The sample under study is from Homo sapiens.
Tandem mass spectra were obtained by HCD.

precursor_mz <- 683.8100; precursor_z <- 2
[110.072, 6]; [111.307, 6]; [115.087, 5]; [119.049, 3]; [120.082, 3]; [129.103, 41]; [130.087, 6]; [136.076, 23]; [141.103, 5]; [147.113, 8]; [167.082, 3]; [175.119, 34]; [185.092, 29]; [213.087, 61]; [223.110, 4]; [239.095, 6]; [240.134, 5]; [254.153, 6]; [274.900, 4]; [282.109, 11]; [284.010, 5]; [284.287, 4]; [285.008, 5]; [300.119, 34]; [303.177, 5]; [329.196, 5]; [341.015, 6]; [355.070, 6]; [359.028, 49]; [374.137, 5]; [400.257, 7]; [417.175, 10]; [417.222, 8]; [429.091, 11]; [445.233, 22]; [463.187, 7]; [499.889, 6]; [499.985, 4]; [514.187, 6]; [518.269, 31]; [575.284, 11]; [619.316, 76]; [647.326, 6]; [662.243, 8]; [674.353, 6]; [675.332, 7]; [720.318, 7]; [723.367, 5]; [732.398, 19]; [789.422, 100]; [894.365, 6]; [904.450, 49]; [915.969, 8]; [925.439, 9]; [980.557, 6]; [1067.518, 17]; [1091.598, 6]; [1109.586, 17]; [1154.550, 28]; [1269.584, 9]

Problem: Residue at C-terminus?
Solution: Arginine, symbol R.

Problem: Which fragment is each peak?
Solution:
mz,ion
136.076,imm. Y
175.119,y1
185.092,a2
213.087,b2
282.109,b3-H2O
300.119,b3
303.177,y2
417.222,y3
463.187,b4
518.269,y4
619.316,y5
732.398,y6
789.422,y7
904.450,y8
1067.518,y9
1154.550,y10
1269.584,y11

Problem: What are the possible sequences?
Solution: PDSYDGITTNQR (prob. 90%)

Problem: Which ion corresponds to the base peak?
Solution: The signal at m/z 789.422 is annotated y7: the last 7 residues (GITTNQR), charge 1+.

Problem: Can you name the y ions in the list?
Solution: y1, y2, y3, y4, y5, y6, y7, y8, y9, y10 and y11.

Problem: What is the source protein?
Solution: Purine nucleoside phosphorylase LACC1 (LACC1, Q8IV20), residues 262 to 273.